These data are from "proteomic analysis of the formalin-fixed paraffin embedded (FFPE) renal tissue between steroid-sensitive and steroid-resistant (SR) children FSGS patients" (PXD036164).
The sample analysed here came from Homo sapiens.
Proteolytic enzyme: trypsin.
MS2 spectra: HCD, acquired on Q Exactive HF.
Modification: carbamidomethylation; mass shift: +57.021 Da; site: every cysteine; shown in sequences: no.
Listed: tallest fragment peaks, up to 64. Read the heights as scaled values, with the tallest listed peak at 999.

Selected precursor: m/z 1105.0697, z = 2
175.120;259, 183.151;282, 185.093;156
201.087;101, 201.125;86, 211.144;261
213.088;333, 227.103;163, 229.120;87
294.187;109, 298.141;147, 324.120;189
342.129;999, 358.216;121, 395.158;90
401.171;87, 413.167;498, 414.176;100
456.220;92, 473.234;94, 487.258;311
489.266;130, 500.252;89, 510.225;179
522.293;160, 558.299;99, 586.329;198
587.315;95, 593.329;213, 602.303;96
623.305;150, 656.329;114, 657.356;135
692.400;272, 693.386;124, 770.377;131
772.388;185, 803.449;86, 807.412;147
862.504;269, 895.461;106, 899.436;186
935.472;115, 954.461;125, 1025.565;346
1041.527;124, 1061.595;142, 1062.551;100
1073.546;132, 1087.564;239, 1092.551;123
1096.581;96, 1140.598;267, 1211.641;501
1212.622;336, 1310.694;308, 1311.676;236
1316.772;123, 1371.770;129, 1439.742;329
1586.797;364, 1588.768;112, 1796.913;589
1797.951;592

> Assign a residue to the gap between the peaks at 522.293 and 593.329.
Gap of 71.036 observed, consistent with residue mass 71.037 for alanine (A).

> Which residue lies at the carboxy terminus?
Residue: lysine (K).

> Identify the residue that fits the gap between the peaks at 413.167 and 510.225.
Observed difference: 97.058. Matching residue: proline (P). Residue mass: 97.053.

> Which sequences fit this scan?
DPEAPIFQ(+0.98)VADYGIVADLFK 98%

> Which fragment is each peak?
294.187 y2+ | 522.293 y4+ | 593.329 y5+ | 692.400 y6+ | 862.504 y8+ | 1025.565 y9+ | 1140.598 y10+ | 1211.641 y11+ | 1310.694 y12+ | 1439.742 y13+ | 1586.797 y14+ | 213.088 b2+ | 342.129 b3+ | 413.167 b4+ | 510.225 b5+ | 623.305 b6+ | 770.377 b7+ | 324.120 b3-H2O+ | 395.158 b4-H2O+ | 185.093 a2+ | 183.151 int(PI-CO) | 201.087 int(EA) | 201.125 int(Q(+0.98)V-CO) | 211.144 int(PI) | 227.103 int(PE) | 229.120 int(Q(+0.98)V) | 298.141 int(PEA) | 358.216 int(PIF) | 487.258 int(PIFQ(+0.98))

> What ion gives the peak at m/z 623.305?
At m/z 623.305 the ion is b6+, which denotes the first 6 residues (DPEAPI), charge 1+.

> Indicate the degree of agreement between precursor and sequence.
Calculated m/z 1105.0568 implies an error of +11.7 ppm.

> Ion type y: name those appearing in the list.
y2, y4, y5, y6, y8, y9, y10, y11, y12, y13 and y14.

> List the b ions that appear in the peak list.
b2, b3, b4, b5, b6 and b7.